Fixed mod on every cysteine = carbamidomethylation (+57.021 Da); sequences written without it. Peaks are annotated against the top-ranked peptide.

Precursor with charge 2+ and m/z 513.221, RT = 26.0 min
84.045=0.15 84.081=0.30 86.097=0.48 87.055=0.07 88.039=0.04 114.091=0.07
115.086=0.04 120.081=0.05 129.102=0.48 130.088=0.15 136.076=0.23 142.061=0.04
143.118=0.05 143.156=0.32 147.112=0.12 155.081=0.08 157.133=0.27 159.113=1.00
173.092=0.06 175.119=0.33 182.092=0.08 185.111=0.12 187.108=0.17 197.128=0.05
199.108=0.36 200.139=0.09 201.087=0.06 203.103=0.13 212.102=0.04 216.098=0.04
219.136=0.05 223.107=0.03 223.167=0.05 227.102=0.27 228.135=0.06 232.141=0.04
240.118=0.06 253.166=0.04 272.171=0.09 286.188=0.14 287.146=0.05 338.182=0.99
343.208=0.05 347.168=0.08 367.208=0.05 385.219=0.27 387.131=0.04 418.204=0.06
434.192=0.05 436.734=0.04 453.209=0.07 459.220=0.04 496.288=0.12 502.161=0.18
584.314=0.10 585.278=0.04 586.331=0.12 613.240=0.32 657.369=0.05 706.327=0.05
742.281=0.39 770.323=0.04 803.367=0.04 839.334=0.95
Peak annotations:
a2 159.11
y2 338.18
y6 839.33
y5 742.28
PE-CO internal 199.11
y1 175.12
y4 613.24
PE internal 227.10
imm(Y) 136.08
PECD internal 502.16
b2 187.11
imm(E-H2O) 84.05
y3 453.21
VP internal 197.13
imm(D) 88.04
PEC internal 387.13
Leading candidate: SVPECDYR (99%)
Chemical formula: C42H64N12O16S; Calculated monoisotopic mass: 1024.4284 Da; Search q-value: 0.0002; Measured neutral mass: 1024.427 Da; Order not shown by the fragments: S1-V2

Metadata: Sample conditions: organism: Physcomitrella patens. The peptides come from proteins digested with trypsin. Data acquired on Q Exactive.